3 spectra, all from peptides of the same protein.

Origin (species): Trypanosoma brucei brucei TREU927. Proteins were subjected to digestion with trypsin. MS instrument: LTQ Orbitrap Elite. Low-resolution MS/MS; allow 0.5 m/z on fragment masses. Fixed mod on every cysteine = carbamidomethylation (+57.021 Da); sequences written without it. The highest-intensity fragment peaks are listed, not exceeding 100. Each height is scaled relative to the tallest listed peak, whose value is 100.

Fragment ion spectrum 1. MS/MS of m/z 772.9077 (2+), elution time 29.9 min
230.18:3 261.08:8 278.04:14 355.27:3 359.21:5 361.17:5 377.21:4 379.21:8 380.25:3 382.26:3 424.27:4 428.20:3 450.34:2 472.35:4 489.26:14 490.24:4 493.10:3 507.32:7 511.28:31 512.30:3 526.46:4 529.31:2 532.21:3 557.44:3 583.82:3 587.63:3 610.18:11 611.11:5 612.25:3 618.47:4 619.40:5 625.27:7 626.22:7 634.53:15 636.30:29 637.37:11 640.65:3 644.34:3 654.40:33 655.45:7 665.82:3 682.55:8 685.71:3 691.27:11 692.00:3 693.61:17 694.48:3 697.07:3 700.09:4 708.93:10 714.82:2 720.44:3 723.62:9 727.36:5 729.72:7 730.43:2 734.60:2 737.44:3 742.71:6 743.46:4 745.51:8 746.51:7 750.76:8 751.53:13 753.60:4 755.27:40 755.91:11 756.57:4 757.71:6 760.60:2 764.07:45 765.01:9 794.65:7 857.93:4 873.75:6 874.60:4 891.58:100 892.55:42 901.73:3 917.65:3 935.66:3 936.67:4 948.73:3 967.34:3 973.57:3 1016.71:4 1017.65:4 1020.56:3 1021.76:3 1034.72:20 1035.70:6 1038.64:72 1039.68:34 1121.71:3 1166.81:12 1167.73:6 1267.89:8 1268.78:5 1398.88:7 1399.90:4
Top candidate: YNTKFPALVSYNK
Match confidence: 0.99
Annotated peaks: 891.58 y8 | 1038.64 y9 | 764.07 parent-H2O 2+ | 892.55 y8 isotope | 1039.68 y9 isotope | 654.40 b5 | 511.28 y4 | 636.30 b5-H2O | 1034.72 b9 | 634.53 y11 2+ | 278.04 b2 | 489.26 b4-H2O | 751.53 b6 | 1166.81 y10 | 610.18 y5 | 723.62 y6 | 261.08 b2-NH3 or y2 | 379.21 b3 | 507.32 b4 | 655.45 b5 isotope | 1398.88 b12 | 1035.70 b9 isotope | 1167.73 y10 isotope | 611.11 y5 isotope | 361.17 b3-H2O | 424.27 y3 | 1399.90 b12 isotope | 1017.65 b9-NH3 | 1016.71 b9-H2O | 935.66 b8 | 512.30 y4 isotope | 1020.56 y9-H2O | 917.65 b8-H2O | 1121.71 b10 | 380.25 b3 isotope

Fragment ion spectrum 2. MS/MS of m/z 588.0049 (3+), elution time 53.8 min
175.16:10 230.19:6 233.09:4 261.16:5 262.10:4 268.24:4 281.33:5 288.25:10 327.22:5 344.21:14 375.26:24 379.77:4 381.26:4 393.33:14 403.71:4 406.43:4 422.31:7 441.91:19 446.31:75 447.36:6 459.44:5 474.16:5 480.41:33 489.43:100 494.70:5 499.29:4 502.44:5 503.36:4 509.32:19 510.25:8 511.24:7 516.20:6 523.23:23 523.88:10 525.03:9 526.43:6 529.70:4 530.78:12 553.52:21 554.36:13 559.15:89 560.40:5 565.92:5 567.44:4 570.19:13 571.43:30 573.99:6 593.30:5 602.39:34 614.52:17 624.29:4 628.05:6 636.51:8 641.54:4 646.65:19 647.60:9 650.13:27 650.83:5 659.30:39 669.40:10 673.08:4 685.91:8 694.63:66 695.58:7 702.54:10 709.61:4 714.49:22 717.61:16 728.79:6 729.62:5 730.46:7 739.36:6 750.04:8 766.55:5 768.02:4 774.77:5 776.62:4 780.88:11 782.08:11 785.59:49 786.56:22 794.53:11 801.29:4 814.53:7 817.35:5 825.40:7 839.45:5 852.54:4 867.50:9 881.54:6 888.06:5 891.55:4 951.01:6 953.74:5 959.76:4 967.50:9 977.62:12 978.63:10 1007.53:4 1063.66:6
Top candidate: GPLHLPVAPYASLASLR
Match confidence: 0.99
Annotated peaks: 489.43 y9 2+ | 559.15 b11 2+ | 446.31 y4 | 694.63 b14 2+ | 785.59 b8 | 659.30 b13 2+ | 602.39 b12 2+ | 480.41 y9-H2O 2+ | 650.13 b13-H2O 2+ | 375.26 y3 | 523.23 b10 2+ | 714.49 b7 | 786.56 b8 isotope | 646.65 y6 | 441.91 b9 2+ | 717.61 y7 | 393.33 b8 2+ | 977.62 y9 | 794.53 b16 2+ | 288.25 y2 | 175.16 y1 | 647.60 y6 isotope | 447.36 y4 isotope | 268.24 b3

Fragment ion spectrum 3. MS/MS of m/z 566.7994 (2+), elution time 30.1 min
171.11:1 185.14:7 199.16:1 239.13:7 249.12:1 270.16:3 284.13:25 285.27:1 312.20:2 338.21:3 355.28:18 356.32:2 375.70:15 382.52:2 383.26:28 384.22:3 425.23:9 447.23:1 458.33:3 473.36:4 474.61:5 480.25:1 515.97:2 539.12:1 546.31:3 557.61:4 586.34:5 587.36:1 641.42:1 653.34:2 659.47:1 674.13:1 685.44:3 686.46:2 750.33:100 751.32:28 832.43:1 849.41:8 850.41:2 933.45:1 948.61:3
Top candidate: LAVVPGGCFGR
Match confidence: 0.99
Annotated peaks: 750.33 y7 | 383.26 b4 | 751.32 y7 isotope | 284.13 b3 | 355.28 a4 | 375.70 y7 2+ | 425.23 y8 2+ | 849.41 y8 | 185.14 b2 | 474.61 y9 2+ | 948.61 y9 | 384.22 b4 isotope | 653.34 y6 | 850.41 y8 isotope

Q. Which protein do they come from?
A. Uncharacterized protein (Tb05.6E7.450, Q57UA2).

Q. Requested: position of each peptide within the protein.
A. YNTKFPALVSYNK (15-27), GPLHLPVAPYASLASLR (142-158), LAVVPGGCFGR (251-261).

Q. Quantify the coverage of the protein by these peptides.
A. The peptides cover 41 of the 270 residues, i.e. 15%.